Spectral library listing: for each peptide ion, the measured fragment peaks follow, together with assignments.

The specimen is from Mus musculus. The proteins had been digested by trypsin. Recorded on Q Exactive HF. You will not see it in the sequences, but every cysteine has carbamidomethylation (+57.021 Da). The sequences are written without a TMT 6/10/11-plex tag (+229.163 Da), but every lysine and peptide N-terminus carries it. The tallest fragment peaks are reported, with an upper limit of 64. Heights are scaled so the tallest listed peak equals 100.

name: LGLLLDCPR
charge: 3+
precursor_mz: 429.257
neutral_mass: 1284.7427
peaks:
  112.088: 3  # immonium R-NH3
  114.103: 1
  115.087: 5
  116.017: 1
  116.071: 3
  133.043: 11  # immonium C(cam)
  133.061: 9
  140.082: 7
  149.045: 4
  158.093: 6  # y1-NH3
  159.077: 2
  167.056: 9
  175.119: 21  # y1
  176.160: 2
  183.113: 2
  199.181: 3
  201.123: 2  # internal LD-CO
  208.953: 5
  212.140: 5
  213.070: 2
  225.043: 2
  229.119: 2  # internal LD
  230.150: 2
  230.171: 26  # tag ion
  255.146: 34  # y2-NH3
  272.172: 17  # y2
  276.066: 4  # internal DC
  302.588: 1
  307.141: 1
  315.260: 14  # a1
  324.167: 2
  324.987: 2
  341.018: 2
  342.251: 1
  342.997: 2
  343.255: 27  # b1
  352.227: 2
  356.287: 3
  359.029: 24
  372.281: 6  # a2
  389.150: 1  # internal LDC
  398.150: 2
  399.269: 3
  400.276: 100  # b2
  414.192: 2  # y3-H2O
  415.176: 8  # y3-NH3
  432.203: 52  # y3
  434.200: 2
  442.324: 2
  484.363: 1
  485.366: 57  # a3
  486.216: 1
  512.354: 3
  513.361: 89  # b3
  529.220: 1  # y4-H2O
  530.203: 3  # y4-NH3
  547.230: 42  # y4
  555.407: 3
  587.377: 1
  598.450: 8  # a4
  626.445: 22  # b4
  660.315: 25  # y5
  703.444: 2
  773.401: 2  # y6
Probability: 99%

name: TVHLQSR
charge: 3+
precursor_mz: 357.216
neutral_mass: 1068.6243
peaks:
  101.072: 2  # immonium Q
  110.072: 100  # immonium H
  112.087: 4  # immonium R-NH3
  113.071: 1
  115.087: 3
  116.071: 5
  153.139: 1
  158.093: 10  # y1-NH3
  173.150: 2
  175.119: 16  # y1
  175.156: 1
  176.160: 3
  186.153: 1
  198.088: 2  # internal QS-H2O
  202.119: 1
  215.115: 1
  216.099: 1  # internal QS
  223.156: 2  # internal HL-CO
  225.124: 1
  230.170: 14  # tag ion
  237.135: 1  # internal VH
  242.150: 4  # internal LQ
  244.141: 1  # y2-H2O
  245.125: 5  # y2-NH3
  247.197: 2
  251.150: 2  # internal HL
  262.151: 8  # y2
  270.180: 3
  284.177: 3  # b3++
  287.007: 1
  287.192: 7
  303.223: 9  # a1
  312.167: 2  # y5-NH3++
  313.207: 4
  320.680: 4  # y5++
  330.215: 2
  330.235: 1
  331.218: 41  # b1
  355.173: 4
  361.198: 1
  372.199: 4  # y3-H2O
  373.183: 7  # y3-NH3
  376.276: 4
  386.260: 4
  390.210: 19  # y3
  402.292: 16  # a2
  412.276: 6  # b2-H2O
  429.284: 2
  430.287: 42  # b2
  468.258: 2
  485.284: 1  # y4-H2O
  486.268: 1  # y4-NH3
  503.294: 21  # y4
  505.318: 2
  539.352: 4  # a3
  567.346: 7  # b3
  616.387: 1
  640.352: 3  # y5
Probability: 99%

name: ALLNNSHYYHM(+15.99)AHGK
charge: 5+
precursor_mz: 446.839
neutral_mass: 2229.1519
peaks:
  110.072: 99  # immonium H
  136.076: 12  # immonium Y
  166.061: 4
  175.119: 2
  175.156: 4
  179.093: 2
  184.072: 2
  188.160: 4
  197.103: 2  # internal SH-CO
  207.088: 2  # internal SH-H2O
  209.104: 2  # internal AH
  212.067: 4
  221.103: 5
  225.098: 7  # internal SH
  229.093: 4  # internal NN
  230.170: 58  # tag ion
  248.181: 2
  262.185: 2
  273.135: 9  # internal HY-CO
  273.213: 34  # a1
  274.130: 4
  275.171: 2
  280.219: 2
  285.682: 27  # y3++
  292.140: 3
  300.205: 2
  301.130: 11  # internal HY
  301.207: 100  # b1
  315.260: 2
  321.130: 2
  321.200: 4  # y4++
  329.754: 2
  361.026: 5
  362.719: 8  # y5-CH4SO++
  376.277: 18  # y1
  384.166: 2
  386.297: 23  # a2
  388.162: 2  # internal SHY
  391.137: 2
  394.718: 2  # y5++
  408.162: 2
  413.288: 4
  414.234: 3
  414.292: 82  # b2
  431.248: 13
  433.298: 69  # y2
  436.155: 2
  442.230: 2
  450.175: 2
  463.307: 4
  464.193: 7  # internal HYY
  473.329: 2
  499.379: 2  # a3
  512.781: 7  # y7-CH4SO++
  527.376: 12  # b3
  544.780: 2  # y7++
  570.357: 23  # y3
  592.365: 8
  594.314: 9
  599.223: 2
  616.248: 2
  641.389: 18  # y4
  662.842: 2
  724.432: 11  # y5-CH4SO
Probability: 99%